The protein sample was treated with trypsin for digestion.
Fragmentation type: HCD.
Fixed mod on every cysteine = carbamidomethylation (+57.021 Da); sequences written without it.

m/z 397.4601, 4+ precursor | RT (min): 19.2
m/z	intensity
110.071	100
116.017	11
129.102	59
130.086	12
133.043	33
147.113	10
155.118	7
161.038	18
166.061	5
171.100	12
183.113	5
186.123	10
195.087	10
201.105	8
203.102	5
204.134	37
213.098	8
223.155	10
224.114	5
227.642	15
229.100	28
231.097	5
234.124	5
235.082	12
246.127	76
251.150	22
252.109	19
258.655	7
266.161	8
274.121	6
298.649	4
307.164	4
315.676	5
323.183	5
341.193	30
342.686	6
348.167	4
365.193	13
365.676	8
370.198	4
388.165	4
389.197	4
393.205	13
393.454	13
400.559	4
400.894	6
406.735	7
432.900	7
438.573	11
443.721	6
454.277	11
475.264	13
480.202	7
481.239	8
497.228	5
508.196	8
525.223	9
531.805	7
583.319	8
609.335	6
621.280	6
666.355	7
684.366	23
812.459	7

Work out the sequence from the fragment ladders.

Charge 4+ and m/z 397.4601 put the neutral mass of the precursor at 1585.811 Da.

y ladder, starting at 19.018 for water plus a proton, read from the C-terminus:
y1 147.113: +128.095 = K
y2 204.134: +57.021 = G
y3 341.193: +137.059 = H
y4 454.277: +113.084 = L/I
y5 583.319: +129.042 = E
y6 684.366: +101.047 = T
y7 812.459: +128.093 = K
The gap from the last y ion to the whole peptide (MH+) is 774.36, which corresponds to a gap, left open

Stepping through the b ions from the N-terminus, beginning from a proton (1.007):
b2 274.121: +273.114 = tentatively C(+57.02) + L/I, or S + W, order unknown
b3 388.165: +114.044 = N
b4 525.223: +137.058 = H

Across the two ladders, b 525.223 to the complement of y 812.459: 250.14 = tentatively H + L/I, order unknown

Reading, N- to C-terminus: <gap 273.114>NH<gap 250.14>KTELHGK (unresolved stretches are given as masses). Any L could be I.

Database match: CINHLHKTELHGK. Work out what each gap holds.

C(cam)I accounts for the 273.114 gap (calc. 273.115).
LH accounts for the 250.14 gap (calc. 250.143).
Total: 1585.815 Da calculated, 1585.811 Da from the precursor.

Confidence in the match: 99%
Explained peaks: 110.071 immonium H, 129.102 y1-H2O, 130.086 y1-NH3, 133.043 a1, 147.113 y1, 171.100 y3²⁺, 186.123 y2-H2O, 195.087 internal HG, 203.102 internal TE-CO, 204.134 y2, 223.155 internal HL-CO, 224.114 internal NH-CO, 227.642 y4²⁺, 231.097 internal TE, 246.127 a2, 251.150 internal HL, 252.109 internal NH, 266.161 internal HK, 274.121 b2, 323.183 y3-H2O, 341.193 y3, 342.686 y6²⁺, 365.193 internal INH, 388.165 b3, 393.205 p-NH3⁴⁺, 393.454 p-NH3⁴⁺+i, 400.559 y10³⁺, 400.894 y10³⁺+i, 406.735 y7²⁺, 438.573 y11³⁺, 443.721 b7-NH3²⁺, 454.277 y4, 475.264 y8²⁺, 481.239 internal TELH, 497.228 a4, 508.196 b4-NH3, 525.223 b4, 531.805 y9²⁺, 583.319 y5, 621.280 b5-NH3, 666.355 y6-H2O, 684.366 y6, 812.459 y7